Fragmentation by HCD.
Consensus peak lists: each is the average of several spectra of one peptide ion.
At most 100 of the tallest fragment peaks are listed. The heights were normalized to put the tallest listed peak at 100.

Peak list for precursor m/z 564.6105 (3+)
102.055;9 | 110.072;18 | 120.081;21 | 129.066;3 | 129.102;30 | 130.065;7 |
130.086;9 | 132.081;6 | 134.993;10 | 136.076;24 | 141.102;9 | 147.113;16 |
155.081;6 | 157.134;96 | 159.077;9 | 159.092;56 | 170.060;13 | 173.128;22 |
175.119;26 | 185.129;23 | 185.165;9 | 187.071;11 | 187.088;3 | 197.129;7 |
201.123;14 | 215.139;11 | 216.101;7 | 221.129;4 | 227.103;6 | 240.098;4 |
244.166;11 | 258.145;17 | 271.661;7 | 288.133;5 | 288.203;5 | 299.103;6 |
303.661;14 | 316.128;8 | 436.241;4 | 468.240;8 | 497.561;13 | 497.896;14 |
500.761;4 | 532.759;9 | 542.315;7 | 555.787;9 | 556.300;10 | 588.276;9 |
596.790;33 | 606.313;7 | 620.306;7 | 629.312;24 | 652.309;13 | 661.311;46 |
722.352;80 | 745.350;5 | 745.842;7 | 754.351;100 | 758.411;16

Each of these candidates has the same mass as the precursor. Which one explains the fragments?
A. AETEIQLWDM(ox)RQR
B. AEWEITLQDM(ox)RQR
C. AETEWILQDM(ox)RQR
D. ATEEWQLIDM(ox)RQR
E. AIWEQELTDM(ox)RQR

E, i.e. AIWEQELTDM(ox)RQR. b and y ions that find a matching peak: 3 for A, 4 for B, 3 for C, 3 for D and 9 for E.

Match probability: 0.99
Annotated peaks: 754.351 y11++, 157.134 a2, 722.352 y11-CH4SO++, 159.092 imm(W), 661.311 y10++, 596.790 y9++, 175.119 y1, 629.312 y10-CH4SO++, 185.129 b2, 303.661 y4++, 652.309 y10-H2O++, 215.139 int. LT, 588.276 y9-NH3++, 102.055 imm(E), 532.759 y8++, 468.240 y7++, 316.128 int. WE, 606.313 y4, 745.842 y11-NH3++, 271.661 y4-CH4SO++, 197.129 int. LT-H2O, 542.315 y4-CH4SO, 745.350 y11-H2O++, 288.133 int. WE-CO, 500.761 y8-CH4SO++, 436.241 y7-CH4SO++